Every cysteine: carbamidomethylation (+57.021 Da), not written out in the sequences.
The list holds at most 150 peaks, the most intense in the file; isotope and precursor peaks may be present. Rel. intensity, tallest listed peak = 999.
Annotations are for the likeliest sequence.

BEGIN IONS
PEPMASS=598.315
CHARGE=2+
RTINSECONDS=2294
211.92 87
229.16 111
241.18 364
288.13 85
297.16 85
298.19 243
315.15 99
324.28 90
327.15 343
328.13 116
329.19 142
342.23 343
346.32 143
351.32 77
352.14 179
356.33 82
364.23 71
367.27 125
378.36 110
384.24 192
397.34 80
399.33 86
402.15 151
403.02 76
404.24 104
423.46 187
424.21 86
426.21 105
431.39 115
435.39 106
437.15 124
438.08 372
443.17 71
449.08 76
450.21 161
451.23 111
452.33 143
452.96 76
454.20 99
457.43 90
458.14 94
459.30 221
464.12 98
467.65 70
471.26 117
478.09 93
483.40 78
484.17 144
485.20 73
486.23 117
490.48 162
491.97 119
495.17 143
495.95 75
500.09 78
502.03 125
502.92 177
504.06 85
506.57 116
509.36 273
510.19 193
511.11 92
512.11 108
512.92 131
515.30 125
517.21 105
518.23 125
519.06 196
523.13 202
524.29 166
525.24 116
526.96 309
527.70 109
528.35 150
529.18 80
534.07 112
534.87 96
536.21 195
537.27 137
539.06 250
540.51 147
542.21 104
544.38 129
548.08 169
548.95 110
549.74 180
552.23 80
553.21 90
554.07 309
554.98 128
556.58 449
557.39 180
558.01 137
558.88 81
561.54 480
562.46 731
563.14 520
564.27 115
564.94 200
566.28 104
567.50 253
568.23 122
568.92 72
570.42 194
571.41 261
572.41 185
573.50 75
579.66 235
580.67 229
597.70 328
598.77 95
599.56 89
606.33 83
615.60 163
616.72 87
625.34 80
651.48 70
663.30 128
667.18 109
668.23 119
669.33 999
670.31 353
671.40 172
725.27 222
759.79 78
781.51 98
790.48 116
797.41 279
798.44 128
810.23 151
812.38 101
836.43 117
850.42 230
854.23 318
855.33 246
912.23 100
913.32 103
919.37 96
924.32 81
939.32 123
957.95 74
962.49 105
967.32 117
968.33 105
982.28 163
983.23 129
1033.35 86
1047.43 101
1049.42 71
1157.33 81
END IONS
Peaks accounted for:
346.32: y3
459.30: y4
669.33: y6
797.41: y7
526.96: b5
850.42: b8
1049.42: b10
651.48: y6-H2O
670.31: y6 M+1
798.44: y7 M+1
First choice: GPEDQPLLQAK (near certain)
Calculated mass: 1194.6245 Da | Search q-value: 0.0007 | Protein match: Apolipoprotein N-acyltransferase (lnt, Q88DN4) | Position in protein: 362-372 | Order taken from the database: G1-D4, P6-L7, Q9-A10

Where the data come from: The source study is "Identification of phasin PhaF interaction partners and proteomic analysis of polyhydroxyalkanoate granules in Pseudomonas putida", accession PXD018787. Organism(s): Pseudomonas putida KT2440. Sample details: strain: KT2440; material: PHA granules; medium: M63 nitrogen-limited minimal medium with 15 mM sodium octanoate; time: 24 hours; extract: glycerol gradient granule isolation. The digesting enzyme was trypsin. The mass spectrometer used was LTQ Orbitrap Velos, with CID as the fragmentation method. MS2 resolution: low (0.5 m/z tolerance).